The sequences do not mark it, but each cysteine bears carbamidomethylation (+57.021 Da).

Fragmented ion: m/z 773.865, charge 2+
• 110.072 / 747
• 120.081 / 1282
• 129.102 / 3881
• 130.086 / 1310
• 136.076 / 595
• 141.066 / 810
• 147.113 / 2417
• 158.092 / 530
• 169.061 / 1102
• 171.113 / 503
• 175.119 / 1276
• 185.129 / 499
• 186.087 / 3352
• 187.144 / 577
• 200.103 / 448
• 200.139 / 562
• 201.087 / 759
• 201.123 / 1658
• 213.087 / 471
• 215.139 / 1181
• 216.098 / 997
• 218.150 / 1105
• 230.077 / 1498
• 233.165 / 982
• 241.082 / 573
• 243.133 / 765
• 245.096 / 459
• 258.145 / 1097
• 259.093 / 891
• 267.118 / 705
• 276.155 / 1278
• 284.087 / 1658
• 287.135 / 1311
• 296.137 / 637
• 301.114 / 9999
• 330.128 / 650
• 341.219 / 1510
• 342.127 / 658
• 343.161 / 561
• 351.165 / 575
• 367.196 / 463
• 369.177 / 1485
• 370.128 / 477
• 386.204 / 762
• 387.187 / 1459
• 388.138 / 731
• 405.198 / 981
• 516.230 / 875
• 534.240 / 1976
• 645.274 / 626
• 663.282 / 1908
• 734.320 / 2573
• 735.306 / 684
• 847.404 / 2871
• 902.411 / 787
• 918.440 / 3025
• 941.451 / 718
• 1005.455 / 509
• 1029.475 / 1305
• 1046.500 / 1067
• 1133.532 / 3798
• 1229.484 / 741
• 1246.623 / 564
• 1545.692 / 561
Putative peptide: ANDLSQALAEEEEK (99%)
Modified residues: none; Calculated monoisotopic mass: 1545.7158 Da; Share of listed intensity explained: 73%; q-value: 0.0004; Order not fixed by the main ion series: A1-N2
Fragment assignments:
  147.113 y1
  276.155 y2
  405.198 y3
  534.240 y4
  663.282 y5
  734.320 y6
  847.404 y7
  918.440 y8
  1046.500 y9
  1133.532 y10
  1246.623 y11
  186.087 b2
  301.114 b3
  129.102 y1-H2O
  130.086 y1-NH3
  258.145 y2-H2O
  387.187 y3-H2O
  516.230 y4-H2O
  645.274 y5-H2O
  1029.475 y9-NH3
  169.061 b2-NH3
  284.087 b3-NH3
  158.092 a2
  185.129 internal AL
  200.103 internal QA
  201.087 internal AE
  201.123 internal LS
  216.098 internal SQ
  230.077 internal ND
  241.082 internal EE-H2O
  259.093 internal EE
  287.135 internal SQA
  330.128 internal AEE
  343.161 internal NDL
  388.138 internal EEE

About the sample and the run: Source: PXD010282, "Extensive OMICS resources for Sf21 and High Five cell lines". Species listed for the study: Spodoptera frugiperda and Trichoplusia ni. Sample details: strain: Sf21; material: cells; extract: tryptic peptides, high pH reversed-phase prefractionated; method: MaxQuant Andromeda peak list, HCD FTMS. Enzyme: trypsin. Charge deconvolution was applied to those fragments whose charge was readable.